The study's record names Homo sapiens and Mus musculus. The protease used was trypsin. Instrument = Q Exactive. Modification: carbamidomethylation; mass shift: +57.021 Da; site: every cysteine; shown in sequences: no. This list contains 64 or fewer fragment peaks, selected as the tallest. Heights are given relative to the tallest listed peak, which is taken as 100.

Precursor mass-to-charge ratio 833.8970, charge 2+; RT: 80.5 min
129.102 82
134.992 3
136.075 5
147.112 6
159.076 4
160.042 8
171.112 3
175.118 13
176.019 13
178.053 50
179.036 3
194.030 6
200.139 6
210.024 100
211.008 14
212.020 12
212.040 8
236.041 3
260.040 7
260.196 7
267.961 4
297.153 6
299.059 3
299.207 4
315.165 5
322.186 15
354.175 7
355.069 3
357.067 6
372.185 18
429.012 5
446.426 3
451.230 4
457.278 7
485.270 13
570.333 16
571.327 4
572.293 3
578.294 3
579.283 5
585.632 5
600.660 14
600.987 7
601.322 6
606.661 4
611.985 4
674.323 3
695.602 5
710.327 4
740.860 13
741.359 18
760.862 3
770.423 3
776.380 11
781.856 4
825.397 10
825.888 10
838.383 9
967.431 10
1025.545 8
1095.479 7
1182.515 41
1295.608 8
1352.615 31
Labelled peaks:
  159.076 a2
  175.118 y1
  297.153 b3-H2O
  299.207 int KGI
  315.165 b3
  322.186 y2
  354.175 b4-H2O
  372.185 b4
  451.230 y3
  457.278 a5
  485.270 b5
  579.283 y4
  710.327 y5
  740.860 y12++
  741.359 y12++ 13C
  776.380 y13++
  838.383 y6
  967.431 y7
  1095.479 y8
  1182.515 y9
  1295.608 y10
  1352.615 y11
Proposed peptide: DAKGISQEQMQEFR 99%
Theoretical neutral mass: 1665.7781 Da | Error: +0.8 ppm | Explained intensity: 35% | Bonds covered: 13 of 13 | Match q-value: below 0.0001 | Precursor neutral mass: 1665.779 Da | Residues whose order the peaks leave open: none